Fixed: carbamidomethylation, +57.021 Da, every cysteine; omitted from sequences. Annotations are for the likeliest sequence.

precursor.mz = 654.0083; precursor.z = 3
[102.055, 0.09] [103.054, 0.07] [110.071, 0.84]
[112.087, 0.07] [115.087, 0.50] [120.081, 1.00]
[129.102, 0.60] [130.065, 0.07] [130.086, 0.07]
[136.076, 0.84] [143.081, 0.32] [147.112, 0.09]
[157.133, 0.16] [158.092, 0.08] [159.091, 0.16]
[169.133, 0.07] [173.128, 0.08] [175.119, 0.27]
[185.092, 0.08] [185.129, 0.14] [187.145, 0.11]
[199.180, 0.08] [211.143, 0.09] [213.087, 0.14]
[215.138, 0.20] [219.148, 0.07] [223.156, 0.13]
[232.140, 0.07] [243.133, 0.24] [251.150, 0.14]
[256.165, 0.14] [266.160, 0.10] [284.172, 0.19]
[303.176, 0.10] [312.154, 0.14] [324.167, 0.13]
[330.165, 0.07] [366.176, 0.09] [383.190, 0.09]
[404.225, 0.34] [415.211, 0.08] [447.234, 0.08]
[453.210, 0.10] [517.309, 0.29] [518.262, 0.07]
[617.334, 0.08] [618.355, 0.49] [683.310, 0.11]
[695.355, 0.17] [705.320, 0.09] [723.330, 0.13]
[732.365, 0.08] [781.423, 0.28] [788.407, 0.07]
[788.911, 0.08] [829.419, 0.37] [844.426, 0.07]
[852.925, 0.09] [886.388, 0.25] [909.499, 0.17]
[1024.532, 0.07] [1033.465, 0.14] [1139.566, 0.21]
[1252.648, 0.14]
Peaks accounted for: 175.119 = y1 | 232.140 = y2 | 303.176 = y3 | 404.225 = y4 | 517.309 = y5 | 618.355 = y6 | 781.423 = y7 | 909.499 = y8 | 1024.532 = y9 | 1139.566 = y10 | 1252.648 = y11 | 695.355 = y12^2+ | 788.407 = y14^2+ | 852.925 = y15^2+ | 143.081 = b2 | 256.165 = b3 | 829.419 = b15^2+ | 158.092 = y1-NH3 | 844.426 = y15-NH3^2+ | 115.087 = a2 | 157.133 = internal AL-CO | 185.129 = internal AL | 187.145 = internal TL-CO | 215.138 = internal TL | 223.156 = internal HL-CO | 243.133 = internal LE | 251.150 = internal HL | 312.154 = internal LES-H2O | 324.167 = internal SVH | 330.165 = internal LES | 366.176 = internal HLD | 453.210 = internal ESVH | 102.055 = immonium E | 110.071 = immonium H | 112.087 = immonium R-NH3 | 136.076 = immonium Y | 788.911 = y14^2+ iso1
First choice: AALESVHLDDKYTLTAGR
Certainty: 0.99
Mods: none | Molecular formula: C85H138N24O29 | Error: -1.6 ppm | Bond coverage: 15 of 17 | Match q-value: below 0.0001 | Protein match: 2-oxoacid:ferredoxin/flavodoxin oxidoreductase, gamma subunit (L490_4275, A0ABR4RJK6)
Likely co-fragmented peptide: KSEGGYTYFVPDVAYHK/3 at m/z 654.32, with 147.112 = y1 | 284.172 = y2 | 447.234 = y3 | 617.334 = y5 | 723.330 = b7 | 732.365 = y6 | 886.388 = b8 | 1033.465 = b9

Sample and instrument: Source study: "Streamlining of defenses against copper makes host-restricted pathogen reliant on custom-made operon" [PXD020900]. The specimen is from Bordetella bronchiseptica. The sample: material: cells; medium: Stainer-Scholte medium. The enzyme used for digestion was trypsin. Source instrument: Q Exactive.